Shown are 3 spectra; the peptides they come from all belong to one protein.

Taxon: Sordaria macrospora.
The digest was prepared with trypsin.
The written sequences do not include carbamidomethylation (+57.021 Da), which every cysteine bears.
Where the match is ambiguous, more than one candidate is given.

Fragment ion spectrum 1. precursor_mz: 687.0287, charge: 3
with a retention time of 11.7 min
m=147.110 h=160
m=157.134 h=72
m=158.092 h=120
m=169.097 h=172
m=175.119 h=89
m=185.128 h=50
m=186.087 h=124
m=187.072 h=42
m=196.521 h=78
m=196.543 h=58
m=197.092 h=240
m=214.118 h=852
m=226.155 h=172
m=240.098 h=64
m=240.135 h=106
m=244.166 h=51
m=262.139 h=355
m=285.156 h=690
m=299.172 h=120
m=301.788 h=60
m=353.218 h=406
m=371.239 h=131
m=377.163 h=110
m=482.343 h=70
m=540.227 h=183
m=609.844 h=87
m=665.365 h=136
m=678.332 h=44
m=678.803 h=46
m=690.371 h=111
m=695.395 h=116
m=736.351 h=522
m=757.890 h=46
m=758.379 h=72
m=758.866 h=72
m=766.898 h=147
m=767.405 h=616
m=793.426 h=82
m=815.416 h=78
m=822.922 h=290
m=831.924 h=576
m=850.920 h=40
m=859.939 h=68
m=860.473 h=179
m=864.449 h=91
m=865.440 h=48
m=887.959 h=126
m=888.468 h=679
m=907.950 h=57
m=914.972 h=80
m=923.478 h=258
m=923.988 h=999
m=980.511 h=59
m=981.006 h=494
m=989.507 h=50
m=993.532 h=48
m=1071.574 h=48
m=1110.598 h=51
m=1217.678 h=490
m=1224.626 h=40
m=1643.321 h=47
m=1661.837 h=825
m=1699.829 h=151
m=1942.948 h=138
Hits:
1. VNALEGEEPKKKPVYDDK - 99%
Peak assignments: 214.118 -> b2+; 1661.837 -> y14+; 285.156 -> b3+; 736.351 -> y6+; 1217.678 -> y10+; 262.139 -> y2+; 822.922 -> y14-NH3++; 923.478 -> y16++; 197.092 -> b2-NH3+; 540.227 -> y4+; 226.155 -> int(PK); 147.110 -> y1+; 766.898 -> y13++; 1942.948 -> y17-NH3+; 665.365 -> y11-NH3++; 887.959 -> y15++; 186.087 -> int(NA); 158.092 -> int(NA-CO); 299.172 -> int(NAL); 377.163 -> y3+; 864.449 -> y7+; 914.972 -> y16-NH3++; 758.379 -> y13-NH3++; 157.134 -> int(AL-CO); 482.343 -> int(PKKK); 980.511 -> y17++; 185.128 -> int(AL); 757.890 -> y13-H2O++; 187.072 -> int(EG)

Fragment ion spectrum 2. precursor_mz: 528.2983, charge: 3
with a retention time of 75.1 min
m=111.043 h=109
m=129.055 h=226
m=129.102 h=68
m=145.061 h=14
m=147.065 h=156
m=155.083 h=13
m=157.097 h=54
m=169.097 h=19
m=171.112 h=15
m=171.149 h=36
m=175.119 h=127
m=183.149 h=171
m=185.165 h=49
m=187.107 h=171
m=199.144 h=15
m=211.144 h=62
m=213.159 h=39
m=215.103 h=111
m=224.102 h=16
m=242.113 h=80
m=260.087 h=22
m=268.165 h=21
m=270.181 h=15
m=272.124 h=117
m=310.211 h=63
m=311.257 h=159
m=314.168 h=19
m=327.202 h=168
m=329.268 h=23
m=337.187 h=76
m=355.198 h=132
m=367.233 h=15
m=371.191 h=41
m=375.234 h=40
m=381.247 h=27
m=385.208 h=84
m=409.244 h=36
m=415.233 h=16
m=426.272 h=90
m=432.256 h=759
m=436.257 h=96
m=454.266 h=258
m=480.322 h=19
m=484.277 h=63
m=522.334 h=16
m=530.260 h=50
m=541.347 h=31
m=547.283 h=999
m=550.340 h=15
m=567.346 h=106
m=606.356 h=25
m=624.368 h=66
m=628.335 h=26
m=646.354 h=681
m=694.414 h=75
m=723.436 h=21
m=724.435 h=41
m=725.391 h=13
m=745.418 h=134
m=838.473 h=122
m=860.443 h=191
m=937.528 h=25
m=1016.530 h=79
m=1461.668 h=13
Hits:
1. SGPIVIGVDVVDGSLR - 99%
Peak assignments: 547.283 -> y5+; 432.256 -> y4+; 646.354 -> y6+; 454.266 -> b5+; 860.443 -> y8+; 187.107 -> int(VD-CO); 183.149 -> int(PI-CO); 327.202 -> a4+; 745.418 -> y7+; 355.198 -> b4+; 175.119 -> y1+; 838.473 -> b9+; 272.124 -> int(GVD); 215.103 -> int(VD); 567.346 -> b6+; 436.257 -> b5-H2O+; 426.272 -> a5+; 385.208 -> int(IGVD); 242.113 -> b3+; 1016.530 -> y10+; 337.187 -> b4-H2O+; 129.102 -> int(GV-CO); 624.368 -> b7+; 310.211 -> int(PIV); 211.144 -> int(PI); 157.097 -> int(GV); 530.260 -> y5-NH3+; 185.165 -> int(IV-CO); 371.191 -> int(GVDV); 375.234 -> y3+; 213.159 -> int(IV); 171.149 -> int(VV-CO); 628.335 -> y6-H2O+; 937.528 -> b10+; 606.356 -> b7-H2O+; 260.087 -> int(DGS); 268.165 -> int(GPI); 723.436 -> b8+; 314.168 -> int(VDV); 415.233 -> y4-NH3+; 224.102 -> b3-H2O+; 171.112 -> int(IG); 199.144 -> int(VV); 270.181 -> int(VIG); 367.233 -> int(GPIV); 145.061 -> b2+; 155.083 -> int(GP)

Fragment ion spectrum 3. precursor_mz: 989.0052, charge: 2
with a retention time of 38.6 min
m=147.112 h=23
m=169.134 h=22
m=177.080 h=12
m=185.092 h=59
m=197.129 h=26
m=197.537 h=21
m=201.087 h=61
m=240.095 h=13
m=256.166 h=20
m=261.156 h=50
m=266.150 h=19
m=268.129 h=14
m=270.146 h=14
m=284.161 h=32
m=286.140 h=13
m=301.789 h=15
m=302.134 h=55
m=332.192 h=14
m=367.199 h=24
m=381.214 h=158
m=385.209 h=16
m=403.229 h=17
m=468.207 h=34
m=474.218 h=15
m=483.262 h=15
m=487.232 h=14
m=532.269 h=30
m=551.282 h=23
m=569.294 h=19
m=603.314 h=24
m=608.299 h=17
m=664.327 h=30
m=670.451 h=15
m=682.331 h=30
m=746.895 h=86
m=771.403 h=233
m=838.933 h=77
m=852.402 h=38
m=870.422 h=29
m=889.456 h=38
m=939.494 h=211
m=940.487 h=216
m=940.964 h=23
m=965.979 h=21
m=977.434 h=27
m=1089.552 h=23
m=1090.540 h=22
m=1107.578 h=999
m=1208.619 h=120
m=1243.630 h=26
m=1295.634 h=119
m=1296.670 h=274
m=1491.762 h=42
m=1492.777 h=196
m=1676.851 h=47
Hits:
1. AETPSPVSTPAPAPAAEAAGGK - 99%
Peak assignments: 1107.578 -> y13+; 771.403 -> y9+; 939.494 -> y11+; 381.214 -> int(PSPV); 1208.619 -> y14+; 1295.634 -> y15+; 201.087 -> b2+; 185.092 -> int(PS); 302.134 -> b3+; 261.156 -> y3+; 1491.762 -> y17+; 852.402 -> b9-H2O+; 468.207 -> b5-H2O+; 284.161 -> int(SPV); 532.269 -> y6+; 682.331 -> b7+; 664.327 -> b7-H2O+; 870.422 -> b9+; 197.129 -> int(PV); 603.314 -> y7+; 367.199 -> int(TPAP); 147.112 -> y1+; 1089.552 -> y13-H2O+; 1090.540 -> y13-NH3+; 169.134 -> int(PV-CO); 266.150 -> int(PAP); 569.294 -> int(PSPVST); 403.229 -> y5+; 385.209 -> int(PVST); 332.192 -> y4+; 268.129 -> int(TPS-H2O); 270.146 -> int(TPA); 286.140 -> int(TPS)

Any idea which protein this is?
Eukaryotic translation initiation factor 5B (SMACR_01718, A0A8S9A5E6).

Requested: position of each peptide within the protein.
AETPSPVSTPAPAPAAEAAGGK (196-217), VNALEGEEPKKKPVYDDK (317-334), SGPIVIGVDVVDGSLR (978-993).

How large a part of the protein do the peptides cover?
Of the 1099 residues in the protein, the peptides cover 56, or 5%.